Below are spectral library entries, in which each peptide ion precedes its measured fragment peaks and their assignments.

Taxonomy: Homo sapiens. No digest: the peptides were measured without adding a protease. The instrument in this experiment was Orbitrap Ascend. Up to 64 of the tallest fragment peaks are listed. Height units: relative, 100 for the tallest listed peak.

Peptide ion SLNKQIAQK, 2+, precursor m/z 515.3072
    1029.604 -> 100 [precursor]
    829.491 -> 28 [y7]
    173.129 -> 17 [a2]
    1012.580 -> 10
    714.287 -> 7
    129.102 -> 7 [y1-18]
    603.256 -> 7
    715.448 -> 6 [y6]
    346.208 -> 4 [y3]
    147.113 -> 4 [y1]
    684.400 -> 4 [b6]
    130.086 -> 4 [y1-17]
    755.442 -> 4 [b7]
    731.315 -> 4
    459.292 -> 4 [y4]
    587.350 -> 3 [y5]
    570.316 -> 3
    243.109 -> 3
    258.145 -> 3 [y2-17]
    365.145 -> 3
    650.289 -> 3
    883.495 -> 3 [b8]
    189.087 -> 2
    415.696 -> 2
    201.087 -> 2
    201.123 -> 2 [b2]
    257.161 -> 2 [y2-18]
    342.176 -> 2
    812.456 -> 2 [y7-17]
    830.383 -> 2
    275.171 -> 2 [y2]
    243.145 -> 2
    226.119 -> 2
    309.155 -> 2
    240.134 -> 2
    489.213 -> 2
    569.343 -> 2
    112.051 -> 2
    254.150 -> 2
    553.310 -> 2 [b5-18]
    713.308 -> 2
    156.077 -> 2
    443.263 -> 2 [b4]
    666.103 -> 2
    317.134 -> 1
    471.791 -> 1 [y8^2]
    441.282 -> 1 [y4-18]
    228.135 -> 1
    152.057 -> 1
    366.160 -> 1
    483.765 -> 1
    231.099 -> 1
    519.224 -> 1
    354.404 -> 1
    126.055 -> 1
Est. probability: 99%

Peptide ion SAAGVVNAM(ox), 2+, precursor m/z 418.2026
    131.082 -> 100 [a2]
    166.053 -> 61 [y1]
    237.090 -> 48 [y2]
    129.102 -> 39 [internal GV-28]
    159.077 -> 36 [b2]
    136.076 -> 32
    120.081 -> 31
    173.092 -> 22 [y2-64]
    334.108 -> 19 [y3-17]
    386.206 -> 18 [b5]
    214.119 -> 17 [internal VN]
    368.194 -> 16 [b5-18]
    287.135 -> 16 [b4]
    369.178 -> 16
    189.088 -> 15
    270.109 -> 14
    315.178 -> 14
    149.027 -> 13
    323.172 -> 12
    351.133 -> 12 [y3]
    130.050 -> 12
    269.125 -> 12 [b4-18]
    372.087 -> 11
    228.135 -> 10 [internal AGV]
    358.209 -> 9 [a5]
    372.235 -> 9
    200.140 -> 8
    285.156 -> 8 [internal VNA]
    155.082 -> 8
    261.167 -> 8
    126.055 -> 8
    110.071 -> 8
    147.112 -> 8
    312.130 -> 8
    240.135 -> 8
    157.097 -> 8 [internal GV]
    297.156 -> 7
    212.105 -> 7 [b3-18]
    171.076 -> 7
    217.082 -> 7
    396.352 -> 7
    185.092 -> 7
    226.120 -> 7
    127.039 -> 6
    115.087 -> 6
    352.105 -> 6
    169.061 -> 6
    130.086 -> 6
    226.779 -> 6
    166.062 -> 6
    193.198 -> 5
    156.357 -> 5
    116.929 -> 4
    146.969 -> 4
Est. probability: 99%

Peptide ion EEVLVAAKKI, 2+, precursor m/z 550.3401
    1081.660 -> 100
    188.071 -> 55
    530.368 -> 53 [y5]
    470.332 -> 52
    895.361 -> 48
    129.102 -> 48
    629.436 -> 40 [y6]
    205.097 -> 37
    231.099 -> 37 [a2]
    742.518 -> 36 [y7]
    259.093 -> 33 [b2]
    564.315 -> 31
    203.082 -> 31
    663.381 -> 28
    453.236 -> 27 [b4-18]
    262.119 -> 27
    841.590 -> 27 [y8]
    302.150 -> 27
    371.227 -> 25
    358.162 -> 24 [b3]
    260.198 -> 23 [y2]
    175.087 -> 22
    340.151 -> 22 [b3-18]
    120.081 -> 21
    221.093 -> 20
    200.140 -> 20
    136.076 -> 18
    241.082 -> 17 [b2-18]
    399.271 -> 17 [internal AAKK]
    159.092 -> 15
    710.495 -> 15
    421.298 -> 14 [y8^2]
    879.474 -> 14
    318.109 -> 14
    935.427 -> 13
    611.426 -> 13
    165.055 -> 12
    552.304 -> 12 [b5-18]
    459.330 -> 12 [y4]
    277.119 -> 11
    541.736 -> 11
    451.229 -> 11
    471.248 -> 10 [b4]
    271.177 -> 10 [internal AAK]
    124.087 -> 9
    737.295 -> 9
    182.081 -> 9
    369.120 -> 9
    257.197 -> 9
    231.112 -> 9
    213.088 -> 9
    185.164 -> 8
    235.119 -> 8
    231.076 -> 8
    391.894 -> 8
    296.400 -> 8
    240.134 -> 7
    130.065 -> 7
    219.150 -> 7
    166.087 -> 7
    118.123 -> 7
Est. probability: 99%